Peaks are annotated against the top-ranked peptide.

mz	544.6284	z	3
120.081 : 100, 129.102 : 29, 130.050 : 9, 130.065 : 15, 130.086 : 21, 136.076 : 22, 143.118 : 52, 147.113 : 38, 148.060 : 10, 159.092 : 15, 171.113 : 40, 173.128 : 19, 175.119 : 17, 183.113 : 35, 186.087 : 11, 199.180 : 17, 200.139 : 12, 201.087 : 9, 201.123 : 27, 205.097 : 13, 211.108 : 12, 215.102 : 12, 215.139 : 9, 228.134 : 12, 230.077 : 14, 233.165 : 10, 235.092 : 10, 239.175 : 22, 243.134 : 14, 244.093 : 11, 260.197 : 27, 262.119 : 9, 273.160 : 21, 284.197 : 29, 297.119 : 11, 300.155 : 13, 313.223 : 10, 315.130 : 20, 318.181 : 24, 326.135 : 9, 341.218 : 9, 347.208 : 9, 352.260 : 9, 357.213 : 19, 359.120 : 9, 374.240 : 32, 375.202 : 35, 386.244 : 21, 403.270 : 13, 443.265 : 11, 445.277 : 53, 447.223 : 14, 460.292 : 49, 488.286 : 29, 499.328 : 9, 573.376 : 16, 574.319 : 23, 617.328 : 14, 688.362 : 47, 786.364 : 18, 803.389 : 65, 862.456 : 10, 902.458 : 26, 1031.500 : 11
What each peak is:
120.081	immonium F
129.102	y1-H2O
130.086	y1-NH3
143.118	a2
147.113	y1
171.113	b2
186.087	int. AN
200.139	int. NL-CO
201.087	int. EA
205.097	int. FG
215.102	int. VD
215.139	int. IE-CO
228.134	int. NL
230.077	int. DN
243.134	int. IE
244.093	int. NE
260.197	y2
284.197	b3
297.119	int. NEA-H2O
300.155	int. GIE
315.130	int. NEA
318.181	int. GIF
357.213	y3-NH3
359.120	int. DNE
374.240	y3
375.202	int. GIFG
445.277	y4
447.223	int. FGIE
460.292	a5
488.286	b5
574.319	y5
688.362	y6
786.364	y7-NH3
803.389	y7
902.458	y8
1031.500	y9
First choice: LGIFGIEVDNEANLK
ID confidence: 99%
Mods: none
Monoisotopic mass: 1630.8566 Da
Intensity explained: 70%
Bonds covered: 12 of 14
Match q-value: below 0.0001
From protein: Acetate kinase (ackA, B6EI59)
Protein's organism: Aliivibrio salmonicida
Measured neutral mass: 1630.863 Da
Residues the ladder does not order: L1-G2, F4-G5

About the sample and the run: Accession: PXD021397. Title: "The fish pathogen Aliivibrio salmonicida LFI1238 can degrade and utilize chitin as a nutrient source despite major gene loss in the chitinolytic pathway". Sample: Aliivibrio salmonicida LFI1238. Conditions of this sample: strain: LFI1238; medium: minimal medium with 1% beta-chitin as sole carbon source; time: mid-exponential phase. Digested with trypsin. Fragmentation by HCD; spectra measured on Q Exactive.